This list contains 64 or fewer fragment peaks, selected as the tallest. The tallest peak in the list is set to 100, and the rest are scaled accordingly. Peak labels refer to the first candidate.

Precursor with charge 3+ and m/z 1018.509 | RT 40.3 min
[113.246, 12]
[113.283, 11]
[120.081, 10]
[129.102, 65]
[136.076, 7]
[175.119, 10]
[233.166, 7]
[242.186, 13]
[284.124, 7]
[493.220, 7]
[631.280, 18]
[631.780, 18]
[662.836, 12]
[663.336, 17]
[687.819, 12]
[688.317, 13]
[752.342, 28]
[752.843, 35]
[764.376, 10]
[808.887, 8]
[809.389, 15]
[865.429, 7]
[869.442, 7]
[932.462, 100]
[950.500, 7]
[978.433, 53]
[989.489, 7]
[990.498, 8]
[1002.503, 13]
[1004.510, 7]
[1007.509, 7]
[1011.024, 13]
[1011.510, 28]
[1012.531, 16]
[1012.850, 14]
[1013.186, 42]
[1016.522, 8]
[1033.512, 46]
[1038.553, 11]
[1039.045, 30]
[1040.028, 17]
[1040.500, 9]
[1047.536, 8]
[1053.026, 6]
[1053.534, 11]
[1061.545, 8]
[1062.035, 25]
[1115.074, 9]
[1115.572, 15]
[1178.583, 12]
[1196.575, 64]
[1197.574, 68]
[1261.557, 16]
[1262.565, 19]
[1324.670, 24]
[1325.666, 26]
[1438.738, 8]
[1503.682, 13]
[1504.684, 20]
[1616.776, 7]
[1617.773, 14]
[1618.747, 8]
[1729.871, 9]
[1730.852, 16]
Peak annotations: 175.119 [y1], 493.220 [y4], 764.376 [y7], 932.462 [y9], 1033.512 [y10], 1196.575 [y11], 1324.670 [y12], 662.836 [y12^2], 1038.553 [y19^2], 978.433 [b8], 1261.557 [b11], 631.280 [b11^2], 687.819 [b12^2], 1503.682 [b13], 752.342 [b13^2], 1616.776 [b14], 808.887 [b14^2], 1729.871 [b15], 865.429 [b15^2], 1061.545 [b18^2], 1002.503 [b17-NH3^2], 1053.026 [b18-NH3^2], 233.166 [a2], 242.186 [int LK], 284.124 [int PGE], 120.081 [Imm-F], 136.076 [Imm-Y], 631.780 [b11^2 M+1], 663.336 [y12^2 M+1], 688.317 [b12^2 M+1], 752.843 [b13^2 M+1], 1053.534 [b18-NH3^2 M+1], 1197.574 [y11 M+1], 1262.565 [b11 M+1], 1325.666 [y12 M+1], 1504.684 [b13 M+1], 1617.773 [b14 M+1]
Peptide: LFDMAREDPGELELLKYTPASALGSC(+71.04)R
Assignment confidence: weak

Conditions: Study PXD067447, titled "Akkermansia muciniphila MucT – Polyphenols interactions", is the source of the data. Organism: Akkermansia muciniphila ATCC BAA-835. The sample: strain: MucT (ATCC BAA-835); material: cells; medium: basal medium; treatment: vehicle control; time: 12 h. Proteins were cut into peptides with trypsin. For these measurements the instrument was Orbitrap Exploris 480 and fragmentation was done by HCD.